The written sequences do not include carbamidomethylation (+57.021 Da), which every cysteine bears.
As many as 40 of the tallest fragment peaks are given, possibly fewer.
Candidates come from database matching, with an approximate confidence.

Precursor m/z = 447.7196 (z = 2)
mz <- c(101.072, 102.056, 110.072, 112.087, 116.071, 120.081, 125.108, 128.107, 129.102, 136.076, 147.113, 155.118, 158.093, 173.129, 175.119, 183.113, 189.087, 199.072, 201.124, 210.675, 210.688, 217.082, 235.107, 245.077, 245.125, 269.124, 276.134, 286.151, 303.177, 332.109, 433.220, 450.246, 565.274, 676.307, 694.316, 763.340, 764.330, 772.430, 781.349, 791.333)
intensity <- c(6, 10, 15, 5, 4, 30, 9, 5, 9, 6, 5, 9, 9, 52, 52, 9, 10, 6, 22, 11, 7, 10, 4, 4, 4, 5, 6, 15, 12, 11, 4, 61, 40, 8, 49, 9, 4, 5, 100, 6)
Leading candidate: LSEDFQR (prob. 99%)
Mods: none; Calculated monoisotopic mass: 893.4243 Da; Precursor error: +0.4 ppm; Intensity explained: 84%; Bonds covered: 6 of 6; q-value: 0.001; Observed mass: 893.425 Da; Stretches of unproven order: none
Fragment matches: y1 175.119 | y2 303.177 | y3 450.246 | y4 565.274 | y5 694.316 | y6 781.349 | b2 201.124 | y1-NH3 158.093 | y2-NH3 286.151 | y3-NH3 433.220 | y5-H2O 676.307 | y6-H2O 763.340 | y6-NH3 764.330 | b2-H2O 183.113 | a2 173.129 | int. SE-CO 189.087 | int. SE-H2O 199.072 | int. SE 217.082 | int. ED 245.077 | int. FQ 276.134 | int. SED 332.109 | immonium Q 101.072 | immonium E 102.056 | immonium R-NH3 112.087 | immonium F 120.081

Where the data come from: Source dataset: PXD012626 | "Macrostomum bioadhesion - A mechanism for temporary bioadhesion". Source organism: Macrostomum lignano. Conditions of this sample: strain: DV1; material: tail tissue; extract: deglycosylated. Protein digestion was performed with trypsin. Peptides were fragmented with HCD and the spectra were recorded on Q Exactive.